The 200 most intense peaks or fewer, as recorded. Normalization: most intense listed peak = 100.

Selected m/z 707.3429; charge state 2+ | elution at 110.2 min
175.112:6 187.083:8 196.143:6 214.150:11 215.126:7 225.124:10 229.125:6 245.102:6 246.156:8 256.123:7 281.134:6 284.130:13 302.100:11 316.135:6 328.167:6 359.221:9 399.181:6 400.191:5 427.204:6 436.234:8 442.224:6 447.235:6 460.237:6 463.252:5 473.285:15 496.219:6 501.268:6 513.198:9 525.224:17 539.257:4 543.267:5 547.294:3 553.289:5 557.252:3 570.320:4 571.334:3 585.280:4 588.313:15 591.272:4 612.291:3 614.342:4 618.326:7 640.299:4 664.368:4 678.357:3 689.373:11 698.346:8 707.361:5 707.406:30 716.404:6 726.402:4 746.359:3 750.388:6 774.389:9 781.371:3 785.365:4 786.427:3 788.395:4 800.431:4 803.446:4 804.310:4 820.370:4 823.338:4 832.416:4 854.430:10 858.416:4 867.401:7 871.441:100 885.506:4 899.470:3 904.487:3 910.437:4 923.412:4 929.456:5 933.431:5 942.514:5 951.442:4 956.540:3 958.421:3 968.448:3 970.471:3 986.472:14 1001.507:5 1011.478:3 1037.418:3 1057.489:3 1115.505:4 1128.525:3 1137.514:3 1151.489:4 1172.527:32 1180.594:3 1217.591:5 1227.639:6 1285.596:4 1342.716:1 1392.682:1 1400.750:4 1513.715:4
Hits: {"QLGEDPWDNIAR": "99%"}
Mods: none; Chemical formula: C61H92N18O21; Backbone bonds with an ion: 9 of 11; Observed mass: 1412.671 Da
Explained peaks: 225.124 b2-NH3, 229.125 y2-NH3, 246.156 y2, 302.100 int(GED), 473.285 y4, 525.224 b5-H2O, 588.313 y5, 640.299 b6, 698.346 p-H2O 2+, 774.389 y6, 854.430 y7-NH3, 871.441 y7, 968.448 y8-H2O, 986.472 y8, 1037.418 b9-H2O, 1115.505 y9, 1151.489 b10-NH3, 1172.527 y10, 1285.596 y11

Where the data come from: The digestion used trypsin. The spectra were recorded on TripleTOF 5600.